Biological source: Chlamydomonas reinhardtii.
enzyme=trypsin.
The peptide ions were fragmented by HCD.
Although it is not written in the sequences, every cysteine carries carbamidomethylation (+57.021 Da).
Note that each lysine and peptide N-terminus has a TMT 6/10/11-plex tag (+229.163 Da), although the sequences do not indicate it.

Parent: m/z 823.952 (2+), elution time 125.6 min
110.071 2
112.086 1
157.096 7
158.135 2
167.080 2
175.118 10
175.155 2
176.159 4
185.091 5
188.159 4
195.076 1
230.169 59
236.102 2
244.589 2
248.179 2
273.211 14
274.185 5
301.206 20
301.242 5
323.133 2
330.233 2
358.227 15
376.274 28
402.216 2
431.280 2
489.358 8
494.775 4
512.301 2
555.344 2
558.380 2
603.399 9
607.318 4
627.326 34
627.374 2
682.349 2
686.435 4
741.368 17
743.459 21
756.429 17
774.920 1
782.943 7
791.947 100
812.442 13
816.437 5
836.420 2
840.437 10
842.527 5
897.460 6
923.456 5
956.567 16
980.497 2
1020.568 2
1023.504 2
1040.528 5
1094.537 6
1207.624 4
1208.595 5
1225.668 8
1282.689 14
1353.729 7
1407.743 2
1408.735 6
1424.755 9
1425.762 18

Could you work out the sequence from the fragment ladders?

Converting the precursor at m/z 823.952 (2+) to neutral mass gives 1645.889 Da.

y fragments, read from the C-terminus, starting with one water and one proton (19.018):
y1 376.274: +357.256 = K(+229.16)
y2 489.358: +113.084 = L/I
y3 603.399: +114.041 = N
y ion 1020.568: +417.169 = a gap (residues unknown)
Remainder from the last y ion to MH+: 626.33 = a gap (residues unknown)

Take a proton (1.007) as the start and read the b series from the N-terminus:
b1 301.206: +300.199 = A with the terminal +229.16
b2 358.227: +57.021 = G
b4 512.301: +154.074 = maybe G + P; order not shown
b5 627.326: +115.025 = D
b6 741.368: +114.042 = N
b7 840.437: +99.069 = V
b8 897.460: +57.023 = G

From b 897.460, y 603.399 and the neutral mass: 147.04 = M(+15.99)

Together the steps give AG(154.074 Da)DNVGM[Oxidation]NLK, with each open stretch written as its mass. Mass does not tell L from I, so L stands for either.

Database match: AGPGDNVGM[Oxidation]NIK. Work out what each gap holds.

PG accounts for the 154.074 gap (calc. 154.074).
Peptide mass: 1645.886 Da (calculated).

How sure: almost certain
Explained peaks: 376.27: y1, 489.36: y2, 603.40: y3, 1020.57: y7, 301.21: b1, 358.23: b2, 512.30: b4, 627.33: b5, 741.37: b6, 840.44: b7, 897.46: b8, 686.44: y4-64, 743.46: y5-64, 842.53: y6-64, 956.57: y7-64, 1225.67: y10-64, 1282.69: y11-64, 980.50: b9-64, 1094.54: b10-64, 1207.62: b11-64, 273.21: a1, 330.23: a2, 812.44: a7, 791.95: precursor-64^2, 230.17: whole tag